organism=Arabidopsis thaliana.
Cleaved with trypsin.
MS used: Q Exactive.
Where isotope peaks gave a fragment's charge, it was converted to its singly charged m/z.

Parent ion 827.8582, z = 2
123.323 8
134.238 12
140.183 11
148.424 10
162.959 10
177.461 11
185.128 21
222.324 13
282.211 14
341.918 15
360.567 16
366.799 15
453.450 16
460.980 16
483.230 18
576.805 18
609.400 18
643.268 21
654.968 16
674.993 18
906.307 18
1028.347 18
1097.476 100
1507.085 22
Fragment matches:
ion	m/z
y(5)+	643.268
y(9)+	1097.476
b(2)+	185.128
Call: LAEEDPDEIHDDEK
ID confidence: 60%
Could also be: anything else, 40%